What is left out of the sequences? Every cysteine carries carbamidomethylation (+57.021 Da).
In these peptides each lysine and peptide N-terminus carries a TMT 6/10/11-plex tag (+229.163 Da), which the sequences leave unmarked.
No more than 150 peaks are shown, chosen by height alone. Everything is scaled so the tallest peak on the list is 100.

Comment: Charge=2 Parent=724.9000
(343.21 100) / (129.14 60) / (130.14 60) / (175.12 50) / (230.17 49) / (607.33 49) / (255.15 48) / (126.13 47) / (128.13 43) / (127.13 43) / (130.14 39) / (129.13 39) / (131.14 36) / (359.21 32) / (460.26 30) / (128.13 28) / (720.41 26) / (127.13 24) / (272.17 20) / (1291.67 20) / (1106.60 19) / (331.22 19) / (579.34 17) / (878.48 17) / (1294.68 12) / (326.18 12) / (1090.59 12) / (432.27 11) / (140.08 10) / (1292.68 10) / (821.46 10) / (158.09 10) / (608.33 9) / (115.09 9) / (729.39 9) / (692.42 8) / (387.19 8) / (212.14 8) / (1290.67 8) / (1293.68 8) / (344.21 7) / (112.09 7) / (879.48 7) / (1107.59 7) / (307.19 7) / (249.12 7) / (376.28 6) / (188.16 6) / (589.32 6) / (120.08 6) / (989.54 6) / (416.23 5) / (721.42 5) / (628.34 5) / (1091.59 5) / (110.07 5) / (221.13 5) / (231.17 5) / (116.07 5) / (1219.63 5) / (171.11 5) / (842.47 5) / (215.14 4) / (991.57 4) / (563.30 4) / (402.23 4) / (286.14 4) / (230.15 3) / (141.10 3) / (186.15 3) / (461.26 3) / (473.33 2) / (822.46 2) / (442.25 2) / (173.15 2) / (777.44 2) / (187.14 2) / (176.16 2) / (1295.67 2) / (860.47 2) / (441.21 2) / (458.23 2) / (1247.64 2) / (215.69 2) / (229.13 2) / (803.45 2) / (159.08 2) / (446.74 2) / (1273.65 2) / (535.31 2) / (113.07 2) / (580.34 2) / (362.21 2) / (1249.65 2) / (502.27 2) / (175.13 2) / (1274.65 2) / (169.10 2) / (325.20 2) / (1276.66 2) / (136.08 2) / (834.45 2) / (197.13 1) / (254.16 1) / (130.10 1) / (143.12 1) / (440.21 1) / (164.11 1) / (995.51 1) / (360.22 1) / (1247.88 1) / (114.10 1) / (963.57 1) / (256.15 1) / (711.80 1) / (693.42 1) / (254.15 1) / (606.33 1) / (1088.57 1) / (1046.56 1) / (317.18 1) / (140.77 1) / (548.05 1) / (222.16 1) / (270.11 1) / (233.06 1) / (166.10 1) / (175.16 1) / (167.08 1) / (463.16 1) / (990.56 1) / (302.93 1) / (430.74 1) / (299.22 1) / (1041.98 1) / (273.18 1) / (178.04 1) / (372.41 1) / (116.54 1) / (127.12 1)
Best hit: ETFITGLDAPR
Est. probability: 90%
Lower-ranked matches: none in contention
PTMs: only the fixed ones
Theoretical neutral mass: 1447.7874 Da
Intensity explained: 84%
Bond coverage: 10 of 10
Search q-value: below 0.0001
From protein: Tenascin (Tnc, Q80YX1)
Location: 887-897
Protein's organism: Mus musculus
Precursor neutral mass: 1447.785 Da
Stretches of unproven order: none
Assignments: Imm-R-17 at 112.09, Imm-F at 120.08, reporter ion at 126.13, reporter ion at 127.12, reporter ion at 127.13, reporter ion at 127.13, reporter ion at 128.13, reporter ion at 128.13, reporter ion at 129.13, reporter ion at 129.14, reporter ion at 130.14, reporter ion at 130.14, reporter ion at 131.14, internal AP-28 at 141.10, internal GL-28 at 143.12, y1-17 at 158.09, internal TG at 159.08, internal AP at 169.10, internal GL at 171.11, y1 at 175.12, internal IT-28 at 187.14, internal IT-18 at 197.13, internal IT at 215.14, internal TF-28 at 221.13, whole tag at 230.17, whole tag M+1 at 231.17, internal TF at 249.12, y2-18 at 254.16, y2-17 at 255.15, y2-17 M+1 at 256.15, y2 at 272.17, y2 M+1 at 273.18, internal GLD at 286.14, y3-18 at 325.20, y3-17 at 326.18, a1 at 331.22, y3 at 343.21, y3 M+1 at 344.21, b1 at 359.21, b1 M+1 at 360.22, internal TFI at 362.21, internal TGLD at 387.19, a2 at 432.27, y4-17 at 441.21, b2-18 at 442.25, y4 at 458.23, b2 at 460.26, b2 M+1 at 461.26, a3 at 579.34, a3 M+1 at 580.34, b3-18 at 589.32, b3 at 607.33, b3 M+1 at 608.33, y6 at 628.34, a4 at 692.42, a4 M+1 at 693.42, b4 at 720.41, b4 M+1 at 721.42, y7 at 729.39, b5-18 at 803.45, b5 at 821.46, b5 M+1 at 822.46, y8 at 842.47, b6-18 at 860.47, b6 at 878.48, b6 M+1 at 879.48, a7 at 963.57, y9 at 989.54, b7 at 991.57, b8-18 at 1088.57, y10 at 1090.59, y10 M+1 at 1091.59, b8 at 1106.60, b8 M+1 at 1107.59

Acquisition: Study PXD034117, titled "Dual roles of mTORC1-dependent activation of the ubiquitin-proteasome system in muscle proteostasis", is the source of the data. The origin of the sample is Mus musculus. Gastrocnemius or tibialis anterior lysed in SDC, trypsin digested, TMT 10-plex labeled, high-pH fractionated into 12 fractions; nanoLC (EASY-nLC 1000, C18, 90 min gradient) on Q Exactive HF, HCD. Cleaved with trypsin. MS used: Q Exactive HF.